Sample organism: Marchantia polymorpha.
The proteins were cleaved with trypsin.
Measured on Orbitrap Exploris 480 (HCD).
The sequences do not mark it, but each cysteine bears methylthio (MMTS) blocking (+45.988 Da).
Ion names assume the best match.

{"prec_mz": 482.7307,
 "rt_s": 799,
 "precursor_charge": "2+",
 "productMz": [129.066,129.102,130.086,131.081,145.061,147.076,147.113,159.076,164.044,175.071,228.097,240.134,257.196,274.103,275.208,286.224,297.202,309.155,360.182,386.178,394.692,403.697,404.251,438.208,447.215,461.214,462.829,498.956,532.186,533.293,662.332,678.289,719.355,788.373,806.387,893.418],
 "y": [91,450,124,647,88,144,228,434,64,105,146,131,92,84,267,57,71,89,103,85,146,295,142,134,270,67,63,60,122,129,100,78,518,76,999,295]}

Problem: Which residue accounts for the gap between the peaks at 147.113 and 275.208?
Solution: Gap 128.095: lysine (K), residue mass 128.095.

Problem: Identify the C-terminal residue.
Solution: K, that is, lysine.

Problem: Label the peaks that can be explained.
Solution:
147.113  y1
275.208  y2
404.251  y3
533.293  y4
662.332  y5
719.355  y6
360.182  y6++
806.387  y7
403.697  y7++
893.418  y8
447.215  y8++
159.076  b2
129.102  y1-H2O
130.086  y1-NH3
257.196  y2-H2O
788.373  y7-H2O
394.692  y7-H2O++
438.208  y8-H2O++
228.097  b3-H2O
131.081  a2
145.061  int(SG)
147.076  int(SS-CO)
175.071  int(SS)
274.103  int(SGE)

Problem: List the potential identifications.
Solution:
1) ASSGEEEKK - confident

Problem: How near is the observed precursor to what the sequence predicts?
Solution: The calculated m/z comes out at 482.7327, for an error of -4.2 ppm.

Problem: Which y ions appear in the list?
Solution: y1, y2, y3, y4, y5, y6, y7 and y8.